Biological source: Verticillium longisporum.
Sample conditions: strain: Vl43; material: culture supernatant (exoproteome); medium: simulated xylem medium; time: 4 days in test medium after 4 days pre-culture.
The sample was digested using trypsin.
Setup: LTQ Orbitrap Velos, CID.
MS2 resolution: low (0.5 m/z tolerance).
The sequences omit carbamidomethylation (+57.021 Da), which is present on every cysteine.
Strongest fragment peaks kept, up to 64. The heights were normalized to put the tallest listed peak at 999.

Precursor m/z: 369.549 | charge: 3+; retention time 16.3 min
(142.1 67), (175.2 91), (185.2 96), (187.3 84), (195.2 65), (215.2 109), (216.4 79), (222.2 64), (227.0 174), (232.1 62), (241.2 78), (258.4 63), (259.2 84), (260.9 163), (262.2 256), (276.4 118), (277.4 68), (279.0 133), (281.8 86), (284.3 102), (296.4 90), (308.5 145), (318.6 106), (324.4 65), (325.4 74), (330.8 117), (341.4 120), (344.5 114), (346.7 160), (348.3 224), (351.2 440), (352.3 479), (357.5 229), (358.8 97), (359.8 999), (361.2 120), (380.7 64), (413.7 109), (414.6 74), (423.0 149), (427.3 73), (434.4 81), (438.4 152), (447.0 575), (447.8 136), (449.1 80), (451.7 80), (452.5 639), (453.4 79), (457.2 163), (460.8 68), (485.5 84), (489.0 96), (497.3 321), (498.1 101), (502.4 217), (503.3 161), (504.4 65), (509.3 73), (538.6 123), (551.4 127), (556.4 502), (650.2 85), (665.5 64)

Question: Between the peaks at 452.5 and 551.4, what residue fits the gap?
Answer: The interval measures 98.9 and matches valine (V), residue mass 99.1.

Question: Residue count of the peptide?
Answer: Number of residues: 10.

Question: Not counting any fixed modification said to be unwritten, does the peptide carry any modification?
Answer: None.

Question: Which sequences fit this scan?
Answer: ITNQVVPHAK
Conf.: 0.98

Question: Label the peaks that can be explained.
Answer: a(2) (187.3), b(2) (215.2), y(5) 2+ (276.4), b(5) 2+ (279.0), y(8) 2+ (447.0), y(4) (452.5), y(4) M+1 (453.4), y(9) 2+ (497.3), y(5) (551.4), b(5) (556.4)

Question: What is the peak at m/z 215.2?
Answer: For m/z 215.2, the assignment is b(2): the first 2 residues (IT), charge 1+.

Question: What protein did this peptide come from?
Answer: Alpha-galactosidase (BN1708_011350, A0A0G4L0C7), residues 253 to 262; it is shared, with other genes numbering 3.

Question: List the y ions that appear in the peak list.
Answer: y4, y5, y8 and y9.